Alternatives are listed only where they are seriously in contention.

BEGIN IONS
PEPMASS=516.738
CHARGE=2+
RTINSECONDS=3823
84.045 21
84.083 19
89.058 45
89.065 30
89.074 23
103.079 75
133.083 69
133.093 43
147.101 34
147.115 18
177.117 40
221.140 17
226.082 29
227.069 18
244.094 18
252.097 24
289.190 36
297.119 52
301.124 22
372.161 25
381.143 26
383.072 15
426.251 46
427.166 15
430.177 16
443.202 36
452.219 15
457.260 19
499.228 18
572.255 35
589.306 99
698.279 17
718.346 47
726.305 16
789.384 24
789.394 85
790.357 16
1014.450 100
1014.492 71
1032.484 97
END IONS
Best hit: ENAEYHAAK
ID confidence: firm, 99%
PTMs: none; Monoisotopic mass: 1031.4672 Da; Bonds covered: 7 of 8; From protein: Transcription elongation factor GreA (greA, P64275); Protein positions: 44-52
Fragment ions:
84.045,imm. E-H2O
147.115,y1
226.082,b2-H2O
227.069,b2-NH3
244.094,b2
289.190,y3
297.119,b3-H2O
426.251,y4
430.177,internal EYH
452.219,y8++
589.306,y5
718.346,y6
789.394,y7
1032.484,precursor

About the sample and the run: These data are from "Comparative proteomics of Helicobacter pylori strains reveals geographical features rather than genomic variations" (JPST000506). The sample: organism: Helicobacter pylori. Proteins were digested with trypsin.